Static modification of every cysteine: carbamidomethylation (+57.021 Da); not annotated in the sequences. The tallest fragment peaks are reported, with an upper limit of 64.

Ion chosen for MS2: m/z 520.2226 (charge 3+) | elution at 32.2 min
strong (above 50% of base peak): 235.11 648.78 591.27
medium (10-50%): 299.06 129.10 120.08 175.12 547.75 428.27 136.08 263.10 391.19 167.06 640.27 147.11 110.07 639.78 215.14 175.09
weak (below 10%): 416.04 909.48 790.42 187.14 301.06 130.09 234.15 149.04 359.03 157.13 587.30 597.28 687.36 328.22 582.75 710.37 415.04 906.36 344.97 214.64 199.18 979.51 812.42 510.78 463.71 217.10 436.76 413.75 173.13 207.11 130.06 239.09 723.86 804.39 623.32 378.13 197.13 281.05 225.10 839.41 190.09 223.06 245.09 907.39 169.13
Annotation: 120.08 immonium F; 175.12 y1; 235.11 a2; 245.09 b2-H2O; 263.10 b2; 378.13 b3; 391.19 y3; 547.75 y9^2+; 582.75 y10-NH3^2+; 591.27 y10^2+; 639.78 y11-H2O^2+; 640.27 y11-NH3^2+; 648.78 y11^2+
Best hit: DFDSGFNRNDSER - fairly high, 90%
Mods: none
Elemental formula: C63H91N21O26
Error: +1.0 ppm
Share of listed intensity explained: 49%
Backbone bonds with an ion: 5 of 12

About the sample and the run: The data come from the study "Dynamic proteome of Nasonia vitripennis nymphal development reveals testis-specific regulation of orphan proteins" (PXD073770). The sample was sourced from Nasonia vitripennis. Protease for the digest: trypsin. Mass spectrometer: Q Exactive HF.